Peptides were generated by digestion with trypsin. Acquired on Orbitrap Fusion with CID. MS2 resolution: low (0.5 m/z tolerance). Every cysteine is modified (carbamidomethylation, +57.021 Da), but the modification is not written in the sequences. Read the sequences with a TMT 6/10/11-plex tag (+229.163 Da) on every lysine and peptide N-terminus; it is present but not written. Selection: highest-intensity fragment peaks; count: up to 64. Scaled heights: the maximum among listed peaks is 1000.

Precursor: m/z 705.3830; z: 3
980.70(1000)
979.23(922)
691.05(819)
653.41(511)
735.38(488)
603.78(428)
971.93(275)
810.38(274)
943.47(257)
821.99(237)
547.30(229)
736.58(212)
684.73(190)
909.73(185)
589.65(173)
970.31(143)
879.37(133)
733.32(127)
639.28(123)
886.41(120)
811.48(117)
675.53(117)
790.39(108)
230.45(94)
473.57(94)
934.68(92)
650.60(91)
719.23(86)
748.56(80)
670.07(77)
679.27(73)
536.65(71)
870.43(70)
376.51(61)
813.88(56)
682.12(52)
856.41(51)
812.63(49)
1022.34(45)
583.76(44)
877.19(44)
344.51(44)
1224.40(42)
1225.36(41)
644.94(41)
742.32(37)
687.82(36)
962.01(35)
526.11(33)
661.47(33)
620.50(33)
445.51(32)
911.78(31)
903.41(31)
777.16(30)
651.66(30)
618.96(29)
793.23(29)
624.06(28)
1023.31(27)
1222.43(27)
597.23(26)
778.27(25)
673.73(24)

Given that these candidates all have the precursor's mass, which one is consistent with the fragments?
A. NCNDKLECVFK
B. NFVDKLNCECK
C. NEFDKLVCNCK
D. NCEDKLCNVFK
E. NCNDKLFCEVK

The answer is C. Matched fragment ions of the b and y series: 8 for A, 8 for B, 16 for C, 6 for D and 9 for E.

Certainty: 0.99
Fragment assignments:
344.51,b1
376.51,y1
445.51,a2
473.57,b2
547.30,b5 2+
603.78,b6 2+
620.50,b3
650.60,y3
651.66,y3 isotope
733.32,b8 2+
735.38,b4
790.39,b9 2+
810.38,y4
811.48,y4 isotope
886.41,y10 2+
909.73,y5